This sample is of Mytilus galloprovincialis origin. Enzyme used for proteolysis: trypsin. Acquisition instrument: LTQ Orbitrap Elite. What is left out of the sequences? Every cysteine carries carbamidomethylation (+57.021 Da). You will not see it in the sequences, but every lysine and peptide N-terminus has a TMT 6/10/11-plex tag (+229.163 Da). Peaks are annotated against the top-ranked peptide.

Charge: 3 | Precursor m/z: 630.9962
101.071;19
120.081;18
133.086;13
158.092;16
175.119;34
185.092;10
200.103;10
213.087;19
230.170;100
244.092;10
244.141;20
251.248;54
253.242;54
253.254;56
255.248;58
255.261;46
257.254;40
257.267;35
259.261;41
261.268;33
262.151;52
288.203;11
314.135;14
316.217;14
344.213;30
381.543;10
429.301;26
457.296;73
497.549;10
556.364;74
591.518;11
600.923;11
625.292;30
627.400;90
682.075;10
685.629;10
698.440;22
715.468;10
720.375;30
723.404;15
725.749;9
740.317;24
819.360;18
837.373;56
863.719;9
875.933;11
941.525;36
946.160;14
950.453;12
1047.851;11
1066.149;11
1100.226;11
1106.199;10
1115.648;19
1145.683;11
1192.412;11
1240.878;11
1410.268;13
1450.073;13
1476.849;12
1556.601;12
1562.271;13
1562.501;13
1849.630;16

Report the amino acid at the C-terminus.
R, that is, arginine.

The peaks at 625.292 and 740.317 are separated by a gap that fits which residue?
Subtraction gives 115.025, which matches the residue mass of aspartate (D) (115.027).

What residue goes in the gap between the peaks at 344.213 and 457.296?
Peak-to-peak difference 113.083; matches leucine or isoleucine (L/I), residue mass 113.084.

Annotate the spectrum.
mz,ion
101.071,imm Q
120.081,imm F
158.092,y1-NH3
175.119,y1
185.092,internal PD-CO
200.103,internal AQ
213.087,internal PD
230.170,intact tag
244.092,internal QD
244.141,y2-H2O
262.151,y2
314.135,internal PDT
316.217,a1
344.213,b1
429.301,a2
457.296,b2
556.364,b3
625.292,y5
627.400,b4
698.440,b5
740.317,y6
819.360,y7-H2O
837.373,y7
941.525,b7
950.453,y8

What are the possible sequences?
NIVAAQDLPDTFDSR - 99%